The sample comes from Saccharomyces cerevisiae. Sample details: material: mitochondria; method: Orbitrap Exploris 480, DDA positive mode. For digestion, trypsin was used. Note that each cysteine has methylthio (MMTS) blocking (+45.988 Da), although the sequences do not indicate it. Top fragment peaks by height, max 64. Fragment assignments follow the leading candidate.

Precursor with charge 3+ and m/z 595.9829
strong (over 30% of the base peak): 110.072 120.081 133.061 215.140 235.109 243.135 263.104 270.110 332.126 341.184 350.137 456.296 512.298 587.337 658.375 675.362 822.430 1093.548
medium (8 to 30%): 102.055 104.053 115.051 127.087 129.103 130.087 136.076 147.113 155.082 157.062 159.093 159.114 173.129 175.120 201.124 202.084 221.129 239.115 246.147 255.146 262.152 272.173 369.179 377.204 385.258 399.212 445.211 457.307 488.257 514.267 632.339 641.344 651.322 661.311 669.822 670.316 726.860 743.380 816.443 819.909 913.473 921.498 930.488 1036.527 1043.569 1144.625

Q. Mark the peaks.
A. 175.120 y1 | 272.173 y2 | 385.258 y3 | 456.296 y4 | 587.337 y5 | 658.375 y6 | 816.443 y8 | 930.488 y9 | 1043.569 y10 | 1144.625 y11 | 641.344 y12++ | 243.135 b2 | 743.380 b6 | 514.267 b9++ | 255.146 y2-NH3 | 632.339 y12-H2O++ | 215.140 a2 | 102.055 imm. E | 104.053 imm. M | 110.072 imm. H | 136.076 imm. Y

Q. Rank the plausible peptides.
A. LEYVHTLNGTAMAIPR 0.99

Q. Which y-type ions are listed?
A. y1, y2, y3, y4, y5, y6, y8, y9, y10, y11 and y12.

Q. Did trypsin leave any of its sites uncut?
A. Missed cleavages: none.

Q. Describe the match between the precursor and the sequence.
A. From the calculated m/z, 595.9821, an error of +1.4 ppm follows.

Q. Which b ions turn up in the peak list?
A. b2, b6 and b9.